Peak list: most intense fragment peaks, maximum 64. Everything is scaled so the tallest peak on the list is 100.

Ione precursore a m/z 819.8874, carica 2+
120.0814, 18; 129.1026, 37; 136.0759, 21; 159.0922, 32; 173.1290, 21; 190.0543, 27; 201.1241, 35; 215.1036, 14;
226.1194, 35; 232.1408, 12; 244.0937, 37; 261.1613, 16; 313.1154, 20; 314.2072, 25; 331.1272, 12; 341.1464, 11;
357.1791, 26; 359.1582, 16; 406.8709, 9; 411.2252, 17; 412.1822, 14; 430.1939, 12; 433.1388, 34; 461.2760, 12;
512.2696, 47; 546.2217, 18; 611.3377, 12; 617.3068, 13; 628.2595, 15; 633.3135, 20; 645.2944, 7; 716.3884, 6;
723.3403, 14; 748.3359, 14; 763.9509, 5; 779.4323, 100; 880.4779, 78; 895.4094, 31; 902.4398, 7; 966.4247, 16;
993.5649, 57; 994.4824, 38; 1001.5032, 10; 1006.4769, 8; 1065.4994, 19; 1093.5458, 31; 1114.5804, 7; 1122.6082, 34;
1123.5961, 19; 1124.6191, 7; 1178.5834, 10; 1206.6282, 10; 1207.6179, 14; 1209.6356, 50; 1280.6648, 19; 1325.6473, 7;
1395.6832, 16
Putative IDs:
1) [Acetyl]-M[Oxidation]NELVVFDTYHGR, 90%
Formula: C72H107N19O23S; Monoisotopic mass: 1637.7508 Da; Share of listed intensity explained: 25%; Cleavages seen: 8 of 12; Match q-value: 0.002; Organism: Plasmodium falciparum; Measured neutral mass: 1637.760 Da
What each peak is: 120.0814 is imm F | 136.0759 is imm Y | 190.0543 is b1 | 232.1408 is y2 | 357.1791 is int. NEL | 433.1388 is b3 | 546.2217 is b4 | 628.2595 is b5-NH3 | 633.3135 is y5 | 645.2944 is b5 | 748.3359 is y6 | 895.4094 is y7 | 994.4824 is y8 | 1093.5458 is y9 | 1206.6282 is y10

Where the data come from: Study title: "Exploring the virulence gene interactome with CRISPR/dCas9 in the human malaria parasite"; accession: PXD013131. Sample origin: Plasmodium falciparum 3D7. The study identifies proteins associated with var virulence gene regulatory elements in Plasmodium falciparum by targeting a tagged, catalytically inactive Cas9 to var promoters or introns, cross-linking, and immunoprecipitating chromatin for label-free proteomics. A non-targeted dCas9 strain served as background control, with replicate immunoprecipitations per strain. Sample conditions: strain: 3D7. Proteolytic enzyme: trypsin. Tandem mass spectra were obtained on Q Exactive HF-X by means of HCD fragmentation.